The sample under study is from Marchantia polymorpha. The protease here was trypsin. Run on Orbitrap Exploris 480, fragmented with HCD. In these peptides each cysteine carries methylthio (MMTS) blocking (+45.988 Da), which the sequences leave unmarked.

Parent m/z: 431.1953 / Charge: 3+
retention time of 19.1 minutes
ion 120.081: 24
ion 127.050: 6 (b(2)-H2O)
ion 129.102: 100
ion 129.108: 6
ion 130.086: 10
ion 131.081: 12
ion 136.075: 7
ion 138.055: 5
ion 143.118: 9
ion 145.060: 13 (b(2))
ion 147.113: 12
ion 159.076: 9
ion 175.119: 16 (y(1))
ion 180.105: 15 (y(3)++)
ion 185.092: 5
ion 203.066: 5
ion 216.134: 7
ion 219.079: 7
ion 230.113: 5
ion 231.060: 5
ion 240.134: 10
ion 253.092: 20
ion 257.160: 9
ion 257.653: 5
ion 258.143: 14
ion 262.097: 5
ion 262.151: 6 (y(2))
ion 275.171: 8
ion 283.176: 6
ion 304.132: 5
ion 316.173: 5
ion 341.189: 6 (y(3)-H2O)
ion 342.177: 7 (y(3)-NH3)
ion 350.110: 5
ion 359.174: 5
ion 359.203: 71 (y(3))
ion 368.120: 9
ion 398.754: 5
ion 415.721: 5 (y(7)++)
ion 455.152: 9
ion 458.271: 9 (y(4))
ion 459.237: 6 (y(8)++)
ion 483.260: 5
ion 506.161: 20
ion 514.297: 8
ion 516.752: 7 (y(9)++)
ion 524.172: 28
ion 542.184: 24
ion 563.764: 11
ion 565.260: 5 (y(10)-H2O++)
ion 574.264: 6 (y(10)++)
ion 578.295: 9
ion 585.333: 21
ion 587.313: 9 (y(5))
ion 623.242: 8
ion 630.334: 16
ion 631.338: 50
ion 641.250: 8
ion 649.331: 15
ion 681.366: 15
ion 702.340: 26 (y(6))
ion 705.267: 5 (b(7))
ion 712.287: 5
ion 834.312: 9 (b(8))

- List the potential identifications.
  GSDDSKDEVPSR
ID confidence: very strong, 99%
Further peaks fit a co-eluting peptide: HDDSSVAM[Oxidation]GVQK/3 at m/z 430.53, with y(1) 147.113, b(2) 253.092, y(2) 275.171, b(3) 368.120, b(4) 455.152, b(5) 542.184, y(5) 578.295, b(6) 641.250, y(6) 649.331, b(7) 712.287